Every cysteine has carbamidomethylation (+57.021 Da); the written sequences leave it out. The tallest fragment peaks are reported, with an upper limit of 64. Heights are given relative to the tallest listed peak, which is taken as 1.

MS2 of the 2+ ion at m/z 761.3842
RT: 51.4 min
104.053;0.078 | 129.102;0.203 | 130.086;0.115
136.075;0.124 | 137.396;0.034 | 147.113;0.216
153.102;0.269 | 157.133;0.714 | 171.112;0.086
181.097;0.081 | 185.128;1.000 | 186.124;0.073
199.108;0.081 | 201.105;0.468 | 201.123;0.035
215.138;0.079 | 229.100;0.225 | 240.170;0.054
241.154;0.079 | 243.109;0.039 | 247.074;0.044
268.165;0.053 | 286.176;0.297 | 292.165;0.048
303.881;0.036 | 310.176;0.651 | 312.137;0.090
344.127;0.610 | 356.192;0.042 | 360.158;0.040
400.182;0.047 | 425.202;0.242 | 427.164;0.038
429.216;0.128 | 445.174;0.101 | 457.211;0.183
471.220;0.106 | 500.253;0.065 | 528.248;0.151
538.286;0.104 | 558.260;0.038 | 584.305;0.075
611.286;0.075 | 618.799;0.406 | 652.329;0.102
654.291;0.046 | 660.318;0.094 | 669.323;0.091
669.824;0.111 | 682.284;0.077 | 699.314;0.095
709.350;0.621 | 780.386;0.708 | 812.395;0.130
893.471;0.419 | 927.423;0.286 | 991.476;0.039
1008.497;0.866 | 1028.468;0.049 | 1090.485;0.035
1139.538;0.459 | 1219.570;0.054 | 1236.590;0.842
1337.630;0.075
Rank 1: ALTPMDLAGNIDYK 0.99
Monoisotopic mass: 1520.7545 Da
Error: -0.4 ppm
Bond coverage: 12 of 13
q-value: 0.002
From protein: Myosin regulatory light chain 2, atrial isoform (MYL7, Q01449)
Taxon: Homo sapiens
Stretches of unproven order: A1-L2
Interpreted peaks: 104.053 -> imm M | 129.102 -> y1-H2O | 130.086 -> y1-NH3 | 136.075 -> imm Y | 147.113 -> y1 | 157.133 -> a2 | 171.112 -> int. TP-CO | 181.097 -> int. TP-H2O | 185.128 -> b2 | 199.108 -> int. TP | 201.105 -> int. PM-CO | 215.138 -> int. LT | 229.100 -> int. PM | 243.109 -> int. AGN | 247.074 -> int. MD | 268.165 -> b3-H2O | 286.176 -> b3 | 292.165 -> y2-H2O | 310.176 -> y2 | 344.127 -> int. PMD | 356.192 -> int. LAGN | 360.158 -> int. MDL | 400.182 -> int. GNID | 425.202 -> y3 | 445.174 -> int. TPMD | 457.211 -> int. PMDL | 528.248 -> int. PMDLA | 538.286 -> y4 | 611.286 -> b6-H2O | 618.799 -> y11(2+) | 652.329 -> y5 | 660.318 -> y12-H2O(2+) | 669.323 -> y12(2+) | 669.824 -> y12(2+)+i | 709.350 -> y6 | 780.386 -> y7 | 893.471 -> y8 | 991.476 -> y9-NH3 | 1008.497 -> y9 | 1139.538 -> y10 | 1219.570 -> y11-NH3 | 1236.590 -> y11 | 1337.630 -> y12

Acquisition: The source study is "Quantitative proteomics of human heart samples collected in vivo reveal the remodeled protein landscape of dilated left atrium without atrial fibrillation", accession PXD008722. The sample analysed here came from Homo sapiens. Protein cleavage by trypsin. Spectra from Q Exactive, fragmentation method HCD.